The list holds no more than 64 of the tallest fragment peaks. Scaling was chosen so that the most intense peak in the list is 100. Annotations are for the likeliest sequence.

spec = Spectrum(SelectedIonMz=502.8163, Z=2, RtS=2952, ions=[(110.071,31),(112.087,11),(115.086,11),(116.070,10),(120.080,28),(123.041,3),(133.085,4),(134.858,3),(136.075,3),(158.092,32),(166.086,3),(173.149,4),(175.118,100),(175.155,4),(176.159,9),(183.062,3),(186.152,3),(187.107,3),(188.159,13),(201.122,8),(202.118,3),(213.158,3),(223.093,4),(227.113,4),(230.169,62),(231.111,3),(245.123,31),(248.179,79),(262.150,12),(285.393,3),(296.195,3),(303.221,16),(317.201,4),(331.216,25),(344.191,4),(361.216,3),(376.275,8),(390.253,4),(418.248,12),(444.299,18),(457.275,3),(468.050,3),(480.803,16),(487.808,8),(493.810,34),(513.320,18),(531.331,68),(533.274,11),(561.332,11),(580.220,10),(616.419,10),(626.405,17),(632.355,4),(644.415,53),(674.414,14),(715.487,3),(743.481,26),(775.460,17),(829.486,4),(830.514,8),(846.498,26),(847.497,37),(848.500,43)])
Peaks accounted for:
imm. R-NH3: 112.087
y(1)-NH3: 158.092
y(1): 175.118
internal VS: 187.107
internal LS: 201.122
internal LV: 213.158
whole tag: 230.169
y(2)-NH3: 245.123
y(2): 262.150
a(1): 303.221
b(1): 331.216
y(3)-NH3: 344.191
y(3): 361.216
b(2): 444.299
y(4)-NH3: 457.275
precursor-H2O++: 493.810
b(3)-H2O: 513.320
b(3): 531.331
y(5): 561.332
a(4): 616.419
b(4)-H2O: 626.405
b(4): 644.415
y(6): 674.414
a(5): 715.487
b(5): 743.481
b(6): 830.514
Candidate peptides: {"(tmt)-TLSLVSR": "very strong"}
Molecular formula: C41[13C]4H82N11[15N]O13; Theoretical neutral mass: 1003.6229 Da; Share of listed intensity explained: 57%; Backbone bonds with an ion: 6 of 6; Protein: Cleavage and polyadenylation specificity factor subunit 1 (Cpsf1, Q9EPU4); Position in protein: 1240-1246; Protein's organism: Mus musculus; Residues whose order the peaks leave open: none

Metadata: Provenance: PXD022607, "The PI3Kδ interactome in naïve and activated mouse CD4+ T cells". Source species: Mus musculus. Recorded for this sample: material: CD4+ T cell blasts; extract: streptavidin affinity purification; mixed: p110δ-AviTag vs control pull-down, unstimulated vs TCR-stimulated. The proteins were cleaved with trypsin. Data were collected with HCD fragmentation on Q Exactive Plus.